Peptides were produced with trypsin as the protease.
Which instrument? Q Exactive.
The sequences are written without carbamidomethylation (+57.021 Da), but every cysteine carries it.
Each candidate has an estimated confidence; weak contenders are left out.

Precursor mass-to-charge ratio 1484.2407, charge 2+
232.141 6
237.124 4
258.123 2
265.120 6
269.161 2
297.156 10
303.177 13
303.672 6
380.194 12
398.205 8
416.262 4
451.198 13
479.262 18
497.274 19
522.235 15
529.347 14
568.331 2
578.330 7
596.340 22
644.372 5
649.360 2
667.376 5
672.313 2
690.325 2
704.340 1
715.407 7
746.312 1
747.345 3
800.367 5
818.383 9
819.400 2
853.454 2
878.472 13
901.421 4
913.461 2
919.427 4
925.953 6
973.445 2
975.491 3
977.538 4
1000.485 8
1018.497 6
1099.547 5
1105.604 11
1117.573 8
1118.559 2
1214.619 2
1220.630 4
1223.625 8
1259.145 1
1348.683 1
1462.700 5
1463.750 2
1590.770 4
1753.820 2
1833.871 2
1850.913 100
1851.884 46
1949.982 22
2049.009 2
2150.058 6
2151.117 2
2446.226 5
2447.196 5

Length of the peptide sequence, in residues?
27 residues in total.

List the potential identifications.
TYWAPAGATVVPYQNQDQVYADLIAGR (99%)

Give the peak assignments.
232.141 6 y2
237.124 4 a2
258.123 2 internal WA
265.120 6 b2
269.161 2 none
297.156 10 internal APAG
303.177 13 y3
303.672 6 none
380.194 12 none
398.205 8 internal PAGAT
416.262 4 y4
451.198 13 b3
479.262 18 none
497.274 19 internal PAGATV
522.235 15 b4
529.347 14 y5
568.331 2 none
578.330 7 none
596.340 22 none
644.372 5 y6
649.360 2 none
667.376 5 none
672.313 2 b6-18
690.325 2 b6
704.340 1 none
715.407 7 y7
746.312 1 internal PYQNQD
747.345 3 b7
800.367 5 b8-18
818.383 9 b8
819.400 2 none
853.454 2 none
878.472 13 y8
901.421 4 b9-18
913.461 2 none
919.427 4 b9
925.953 6 y16(2+)
973.445 2 none
975.491 3 y17(2+)
977.538 4 y9
1000.485 8 b10-18
1018.497 6 b10
1099.547 5 b11-18
1105.604 11 y10
1117.573 8 b11
1118.559 2 none
1214.619 2 b12
1220.630 4 y11
1223.625 8 y23(2+)
1259.145 1 y24(2+)
1348.683 1 y12
1462.700 5 y13
1463.750 2 none
1590.770 4 y14
1753.820 2 y15
1833.871 2 y16-17
1850.913 100 y16
1851.884 46 none
1949.982 22 y17
2049.009 2 y18
2150.058 6 y19
2151.117 2 none
2446.226 5 y23
2447.196 5 none

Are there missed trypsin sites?
No missed cleavages.